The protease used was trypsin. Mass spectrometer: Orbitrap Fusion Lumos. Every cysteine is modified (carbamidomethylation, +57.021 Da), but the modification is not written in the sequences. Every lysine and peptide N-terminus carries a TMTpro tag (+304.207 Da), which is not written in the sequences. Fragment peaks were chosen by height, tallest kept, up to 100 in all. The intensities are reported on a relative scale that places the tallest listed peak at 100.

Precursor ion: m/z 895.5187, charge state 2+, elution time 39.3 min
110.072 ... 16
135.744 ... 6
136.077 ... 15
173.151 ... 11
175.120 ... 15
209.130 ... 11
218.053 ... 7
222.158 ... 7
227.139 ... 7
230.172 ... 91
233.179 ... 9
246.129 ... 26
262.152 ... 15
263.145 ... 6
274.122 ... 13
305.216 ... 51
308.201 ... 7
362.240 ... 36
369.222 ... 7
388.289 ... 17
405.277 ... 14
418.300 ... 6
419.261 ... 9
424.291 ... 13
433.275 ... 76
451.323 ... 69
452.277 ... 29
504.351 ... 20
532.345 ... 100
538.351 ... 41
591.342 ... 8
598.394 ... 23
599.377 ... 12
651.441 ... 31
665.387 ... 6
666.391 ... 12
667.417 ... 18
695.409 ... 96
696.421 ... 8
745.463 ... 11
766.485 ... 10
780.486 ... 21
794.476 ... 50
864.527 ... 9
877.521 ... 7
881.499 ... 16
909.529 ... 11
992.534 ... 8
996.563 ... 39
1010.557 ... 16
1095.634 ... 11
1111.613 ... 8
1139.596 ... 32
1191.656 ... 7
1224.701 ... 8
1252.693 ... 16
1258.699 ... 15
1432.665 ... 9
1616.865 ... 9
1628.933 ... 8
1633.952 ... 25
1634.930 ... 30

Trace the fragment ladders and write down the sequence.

The precursor is at m/z 895.5187, its charge is 2+, and its neutral mass is 1789.023 Da.

y ions, from the C-terminus, starting at water plus a proton (19.018):
y1 451.323: +432.305 = K(+304.21)
y2 538.351: +87.028 = S
y3 651.441: +113.090 = L/I
y4 780.486: +129.045 = E
y5 909.529: +129.043 = E
y6 996.563: +87.034 = S
y7 1095.634: +99.071 = V
y8 1258.699: +163.065 = Y
Difference between MH+ and the last y ion: 531.33 = maybe A + R, or L/I + N, or Q + V, after taking off the terminal +304.21; order not shown

b ladder, read from the N-terminal end, beginning with a proton (1.007):
b1 362.240: +361.233 = G with the terminal +304.21
b2 433.275: +71.035 = A
b3 532.345: +99.070 = V
b4 695.409: +163.064 = Y
b5 794.476: +99.067 = V
b6 881.499: +87.023 = S
b7 1010.557: +129.058 = E
b8 1139.596: +129.039 = E
b9 1252.693: +113.097 = L/I
The last b ion falls 519.33 short of MH+ minus water, which corresponds to maybe K(+304.21) + S; order not shown

The matching sequence is GAVYVSEELSK, which has a calculated mass of 1789.012 Da. The ladders do not distinguish L from I.

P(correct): 0.99
Interpreted peaks:
451.323 → y1
538.351 → y2
651.441 → y3
780.486 → y4
909.529 → y5
996.563 → y6
1095.634 → y7
1258.699 → y8
362.240 → b1
433.275 → b2
532.345 → b3
695.409 → b4
794.476 → b5
881.499 → b6
1010.557 → b7
1139.596 → b8
1252.693 → b9
992.534 → b7-18
405.277 → a2
504.351 → a3
667.417 → a4
766.485 → a5
136.077 → immonium Y
305.216 → tag ion